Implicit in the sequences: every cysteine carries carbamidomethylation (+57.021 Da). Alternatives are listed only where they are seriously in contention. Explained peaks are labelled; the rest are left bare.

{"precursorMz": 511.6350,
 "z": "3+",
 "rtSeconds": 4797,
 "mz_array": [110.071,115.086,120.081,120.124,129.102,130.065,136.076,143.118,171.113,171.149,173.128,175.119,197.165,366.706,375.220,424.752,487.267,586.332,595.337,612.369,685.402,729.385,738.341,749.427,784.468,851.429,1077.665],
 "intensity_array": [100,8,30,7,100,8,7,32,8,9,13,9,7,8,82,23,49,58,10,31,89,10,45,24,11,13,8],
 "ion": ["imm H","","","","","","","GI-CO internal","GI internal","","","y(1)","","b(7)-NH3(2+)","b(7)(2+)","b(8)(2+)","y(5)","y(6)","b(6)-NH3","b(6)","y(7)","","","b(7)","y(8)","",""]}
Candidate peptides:
* KLEAGIHVVVGTPGR 90%
Modified residues: none | Chemical formula: C68H117N21O19 | Precursor error: -0.2 ppm | Share of listed intensity explained: 67% | Protein's organism: Caenorhabditis elegans | Measured neutral mass: 1531.883 Da | Residues the ladder does not order: K1-I6, G11-G14

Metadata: Sample source (organism): Caenorhabditis elegans. Conditions of this sample: material: whole animals, neuronal proteins labelled by TurboID; genotype: pkc-1(nj3) loss of function; pan-neuronal TurboID; time: young adult; extract: streptavidin-enriched proteins, total peptides. The protease used was trypsin. Fragment spectra were generated by HCD and measured on Q Exactive HF.